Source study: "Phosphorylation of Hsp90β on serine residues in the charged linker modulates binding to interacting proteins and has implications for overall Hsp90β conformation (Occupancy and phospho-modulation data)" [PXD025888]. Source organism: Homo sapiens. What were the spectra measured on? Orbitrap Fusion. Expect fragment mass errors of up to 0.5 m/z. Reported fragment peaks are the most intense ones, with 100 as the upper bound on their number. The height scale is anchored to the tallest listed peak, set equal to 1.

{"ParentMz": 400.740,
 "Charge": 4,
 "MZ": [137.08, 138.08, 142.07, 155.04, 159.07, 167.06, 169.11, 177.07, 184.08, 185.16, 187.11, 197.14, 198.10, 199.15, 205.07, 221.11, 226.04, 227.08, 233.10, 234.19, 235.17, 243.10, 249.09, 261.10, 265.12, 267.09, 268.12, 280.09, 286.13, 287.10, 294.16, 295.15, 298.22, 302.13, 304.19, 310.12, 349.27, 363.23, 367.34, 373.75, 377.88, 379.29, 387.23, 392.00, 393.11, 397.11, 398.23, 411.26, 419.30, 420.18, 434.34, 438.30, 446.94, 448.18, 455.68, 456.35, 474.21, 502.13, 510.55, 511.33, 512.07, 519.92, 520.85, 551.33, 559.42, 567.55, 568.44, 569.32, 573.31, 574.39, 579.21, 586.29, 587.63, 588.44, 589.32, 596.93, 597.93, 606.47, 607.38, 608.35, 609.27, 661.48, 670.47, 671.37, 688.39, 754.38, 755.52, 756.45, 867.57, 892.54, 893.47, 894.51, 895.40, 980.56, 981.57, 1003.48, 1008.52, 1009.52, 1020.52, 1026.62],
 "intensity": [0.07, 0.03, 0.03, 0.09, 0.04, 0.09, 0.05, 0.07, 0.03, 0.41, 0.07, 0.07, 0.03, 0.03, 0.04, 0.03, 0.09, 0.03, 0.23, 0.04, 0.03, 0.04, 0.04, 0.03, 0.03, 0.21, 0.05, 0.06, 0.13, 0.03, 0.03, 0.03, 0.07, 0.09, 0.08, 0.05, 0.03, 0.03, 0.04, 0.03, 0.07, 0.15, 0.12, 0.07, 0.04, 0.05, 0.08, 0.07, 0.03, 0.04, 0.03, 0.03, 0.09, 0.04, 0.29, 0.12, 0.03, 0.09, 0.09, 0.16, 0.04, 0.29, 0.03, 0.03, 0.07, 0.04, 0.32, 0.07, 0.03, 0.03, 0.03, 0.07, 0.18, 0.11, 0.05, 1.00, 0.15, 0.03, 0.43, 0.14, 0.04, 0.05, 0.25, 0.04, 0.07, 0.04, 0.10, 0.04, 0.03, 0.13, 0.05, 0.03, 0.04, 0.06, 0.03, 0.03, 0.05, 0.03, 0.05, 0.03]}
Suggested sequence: LFFGPQHR[+10.0083]PVILR[+10.0083] - 0.99
Calculated monoisotopic mass: 1598.9312 Da
Taxon: Homo sapiens
Measured neutral mass: 1598.931 Da
Marked peaks: 167.06 = y1-H2O, 185.16 = y1, 233.10 = a2 or b4²⁺, 261.10 = b2, 298.22 = y2, 387.23 = y6²⁺, 411.26 = y3, 455.68 = y7²⁺, 510.55 = y4, 519.92 = y8²⁺, 568.44 = y9²⁺, 596.93 = y10²⁺, 607.38 = y5, 608.35 = y5 13C, 670.47 = y11²⁺